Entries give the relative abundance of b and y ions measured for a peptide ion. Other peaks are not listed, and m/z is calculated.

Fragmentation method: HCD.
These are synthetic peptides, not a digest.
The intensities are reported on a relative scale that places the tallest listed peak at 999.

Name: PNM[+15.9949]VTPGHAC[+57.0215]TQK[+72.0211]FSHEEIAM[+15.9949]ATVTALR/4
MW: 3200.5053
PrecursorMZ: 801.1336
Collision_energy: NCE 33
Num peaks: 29
175.119 405 y1
212.103 913 b2
288.203 94 y2
359.138 627 b3
359.240 170 y3
425.697 409 b8^2+
439.742 62 y8^2+
458.207 285 b4
460.288 607 y4
461.216 190 b9^2+
559.254 97 b5
559.356 670 y5
660.404 804 y6
713.329 220 b7
729.375 78 y13^2+
731.441 999 y7
755.842 132 b13^2+
775.353 88 b20^3+
829.377 237 b14^2+
850.388 157 b8
878.476 517 y8
921.425 64 b9
946.483 128 y16^2+
949.514 829 y9
1010.512 92 y17^2+
1062.598 308 y10
1162.525 61 b20^2+
1191.640 301 y11
1320.683 228 y12

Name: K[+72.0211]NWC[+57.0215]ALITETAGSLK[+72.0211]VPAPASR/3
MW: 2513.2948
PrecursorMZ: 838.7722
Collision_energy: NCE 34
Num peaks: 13
175.119 167 y1
299.669 25 y6^2+
315.166 119 b2
430.241 272 y4
501.246 67 b3
501.278 29 y5
598.331 999 y6
697.399 324 y7
897.515 378 y8
1010.599 82 y9
1097.631 49 y10
1154.653 184 y11
1225.690 75 y12

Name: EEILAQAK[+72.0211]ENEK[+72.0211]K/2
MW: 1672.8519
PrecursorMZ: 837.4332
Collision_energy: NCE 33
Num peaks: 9
147.113 134 y1
259.092 999 b2
347.229 250 y2
372.177 450 b3
476.271 83 y3
590.314 243 y4
719.357 296 y5
919.473 272 y6
990.510 439 y7

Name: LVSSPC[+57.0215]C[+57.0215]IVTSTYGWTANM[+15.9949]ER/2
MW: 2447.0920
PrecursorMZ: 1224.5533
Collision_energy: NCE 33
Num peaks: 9
213.160 434 b2
304.162 204 y2
737.325 441 y6
980.425 554 y8
1143.489 506 y9
1244.536 520 y10
1331.568 593 y11
1432.616 999 y12
1531.685 641 y13

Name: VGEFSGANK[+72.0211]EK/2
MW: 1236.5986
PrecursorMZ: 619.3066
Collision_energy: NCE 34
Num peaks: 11
147.113 92 y1
157.097 453 b2
286.140 370 b3
403.206 91 y7^2+
476.271 135 y3
590.314 145 y4
661.352 170 y5
718.373 613 y6
805.405 999 y7
952.473 539 y8
1138.537 406 y10

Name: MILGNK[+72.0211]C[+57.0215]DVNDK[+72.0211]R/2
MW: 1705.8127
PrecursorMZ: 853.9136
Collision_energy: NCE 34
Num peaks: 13
175.119 229 y1
245.132 638 b2
358.216 109 b3
375.235 999 y2
415.237 41 b4
490.262 167 y3
529.280 55 b5
604.305 367 y4
703.373 385 y5
729.396 54 b6
818.400 384 y6
1332.592 49 b11
1349.611 138 y10

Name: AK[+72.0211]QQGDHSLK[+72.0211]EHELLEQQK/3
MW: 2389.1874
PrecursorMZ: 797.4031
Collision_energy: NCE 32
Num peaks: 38
147.113 311 y1
202.119 7 y3^2+
272.160 999 b2
275.171 107 y2
400.219 191 b3
403.230 108 y3
512.775 172 y8^2+
528.278 70 b4
532.273 320 y4
577.296 36 y9^2+
585.299 8 b5
645.357 227 y5
677.354 101 y10^2+
700.326 28 b6
733.896 76 y11^2+
752.363 166 b12^2+
758.441 195 y6
777.412 97 y12^2+
816.884 426 b13^2+
837.385 145 b7
845.942 190 y13^2+
873.426 74 b14^2+
887.483 76 y7
924.417 8 b8
929.968 293 b15^2+
931.966 125 y15^2+
994.490 220 b16^2+
995.995 37 y16^2+
1024.542 237 y8
1037.501 156 b9
1058.519 192 b17^2+
1060.024 257 y17^2+
1122.548 37 b18^2+
1153.585 17 y9
1237.617 59 b10
1353.701 62 y10
1366.660 101 b11
1466.785 17 y11

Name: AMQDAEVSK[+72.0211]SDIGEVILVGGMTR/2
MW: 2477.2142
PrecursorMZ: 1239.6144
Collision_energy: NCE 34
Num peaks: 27
175.119 128 y1
203.085 81 b2
276.167 54 y2
331.143 99 b3
407.207 18 y3
446.170 156 b4
464.229 104 y4
517.208 100 b5
521.250 999 y5
620.318 318 y6
646.250 185 b6
733.403 484 y7
745.319 84 b7
832.351 22 b8
846.487 303 y8
945.555 197 y9
1032.467 26 b9
1074.598 77 y10
1131.619 592 y11
1234.526 17 b11
1244.703 398 y12
1359.730 253 y13
1446.762 579 y14
1646.878 211 y15
1733.910 594 y16
1832.979 152 y17
1962.021 57 y18

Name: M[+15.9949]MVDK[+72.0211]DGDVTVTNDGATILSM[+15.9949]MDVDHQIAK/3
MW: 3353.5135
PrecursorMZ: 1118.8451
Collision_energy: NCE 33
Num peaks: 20
147.113 209 y1
218.150 199 y2
279.083 999 b2
331.234 101 y3
378.152 256 b3
459.293 170 y4
493.179 260 b4
596.352 465 y5
693.295 147 b5
711.378 152 y6
808.322 142 b6
810.447 217 y7
925.474 107 y8
980.370 92 b8
1079.438 103 b9
1290.582 357 y11
1331.620 108 y25^2+
1403.666 328 y12
1516.750 147 y13
1617.797 215 y14

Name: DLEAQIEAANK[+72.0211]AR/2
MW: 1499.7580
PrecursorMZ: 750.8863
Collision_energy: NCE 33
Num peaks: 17
175.119 239 y1
229.118 687 b2
246.156 67 y2
358.161 369 b3
429.198 216 b4
446.272 90 y3
557.257 88 b5
560.315 185 y4
631.352 267 y5
670.341 49 b6
702.389 485 y6
831.432 999 y7
944.516 753 y8
1072.575 392 y9
1143.612 591 y10
1255.616 45 b11
1272.654 84 y11

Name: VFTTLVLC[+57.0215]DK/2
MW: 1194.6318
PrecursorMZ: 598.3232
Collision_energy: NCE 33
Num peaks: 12
147.113 123 y1
247.144 453 b2
262.140 124 y2
348.192 65 b3
422.170 491 y3
535.254 621 y4
562.324 35 b5
634.323 497 y5
747.407 380 y6
848.455 409 y7
949.502 999 y8
1096.571 165 y9

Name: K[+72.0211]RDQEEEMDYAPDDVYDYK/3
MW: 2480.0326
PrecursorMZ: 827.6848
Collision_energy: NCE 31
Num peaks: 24
147.113 529 y1
213.105 109 y3^2+
310.176 478 y2
357.224 201 b2
365.180 88 b5^2+
425.203 123 y3
472.251 169 b3
494.223 534 b7^2+
507.724 376 y8^2+
543.243 129 y9^2+
588.266 221 y4
600.310 127 b4
617.256 139 b9^2+
687.335 207 y5
729.353 271 b5
802.362 168 y6
858.395 420 b6
917.389 97 y7
987.438 450 b7
1014.441 999 y8
1085.479 129 y9
1233.505 329 b9
1248.542 68 y10
1396.568 26 b10

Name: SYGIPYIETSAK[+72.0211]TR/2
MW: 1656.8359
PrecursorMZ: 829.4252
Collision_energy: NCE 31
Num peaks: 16
175.119 143 y1
251.103 281 b2
276.167 44 y2
308.124 964 b3
421.208 46 b4
476.283 31 y3
489.267 15 y8^2+
547.320 68 y4
619.325 207 y10^2+
634.352 41 y5
735.400 147 y6
864.442 170 y7
977.526 198 y8
1140.589 88 y9
1237.642 999 y10
1407.748 5 y12

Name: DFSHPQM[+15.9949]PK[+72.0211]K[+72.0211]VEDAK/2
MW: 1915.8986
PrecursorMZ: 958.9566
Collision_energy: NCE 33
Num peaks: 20
147.113 490 y1
218.150 999 y2
263.103 90 b2
333.177 527 y3
462.219 453 y4
487.194 791 b4
561.288 383 y5
578.758 106 b9^2+
712.305 300 b6
715.863 319 y11^2+
761.404 267 y6
784.393 100 y12^2+
859.340 432 b7
1058.573 905 y8
1156.509 301 b9
1205.608 209 y9
1356.625 163 b10
1430.720 588 y11
1455.694 129 b11
1699.763 85 b13